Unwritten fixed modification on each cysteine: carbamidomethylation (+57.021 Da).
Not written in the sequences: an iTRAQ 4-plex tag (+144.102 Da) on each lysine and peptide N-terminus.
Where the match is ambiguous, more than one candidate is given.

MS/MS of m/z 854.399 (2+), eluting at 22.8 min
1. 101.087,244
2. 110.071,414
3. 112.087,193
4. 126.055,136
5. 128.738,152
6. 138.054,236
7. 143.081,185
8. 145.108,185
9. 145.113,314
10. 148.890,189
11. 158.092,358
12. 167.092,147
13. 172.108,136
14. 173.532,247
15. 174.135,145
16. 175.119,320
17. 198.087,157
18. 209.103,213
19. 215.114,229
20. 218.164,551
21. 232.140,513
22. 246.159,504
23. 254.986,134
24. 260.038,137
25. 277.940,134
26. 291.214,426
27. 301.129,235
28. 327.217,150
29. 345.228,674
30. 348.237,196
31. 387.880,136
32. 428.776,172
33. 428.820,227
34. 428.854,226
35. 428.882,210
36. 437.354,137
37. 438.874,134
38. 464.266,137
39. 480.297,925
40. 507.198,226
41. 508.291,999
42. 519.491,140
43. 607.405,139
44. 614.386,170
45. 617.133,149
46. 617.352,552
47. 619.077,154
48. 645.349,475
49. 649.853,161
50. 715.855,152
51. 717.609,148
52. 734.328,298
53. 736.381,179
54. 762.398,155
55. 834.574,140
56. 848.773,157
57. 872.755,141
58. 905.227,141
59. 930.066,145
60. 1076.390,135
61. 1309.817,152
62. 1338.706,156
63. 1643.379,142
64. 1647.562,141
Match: TVYHAEEVQCDGR
How sure: 99%
Theoretical neutral mass: 1706.7804 Da
Bond coverage: 8 of 12
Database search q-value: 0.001
Order taken from the database: A5-E7, V8-Q9, C10-D11
Matched peaks: 110.071 is immonium H | 112.087 is immonium R-NH3 | 158.092 is y(1)-NH3 | 175.119 is y(1) | 209.103 is internal HA | 215.114 is y(2)-NH3 | 218.164 is a(1) | 232.140 is y(2) | 246.159 is b(1) | 301.129 is internal YH | 327.217 is b(2)-H2O | 345.228 is b(2) | 480.297 is a(3) | 507.198 is y(4) | 508.291 is b(3) | 617.352 is a(4) | 645.349 is b(4) | 734.328 is y(6)

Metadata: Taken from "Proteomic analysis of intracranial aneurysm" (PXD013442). This sample is of Homo sapiens origin. Recorded for this sample: material: brain vessel tissue; groups in itraq mix: control and three intracranial aneurysm subgroups (pooled). Proteins were cut into peptides with trypsin. Note that the data were acquired on LTQ Orbitrap with HCD fragmentation.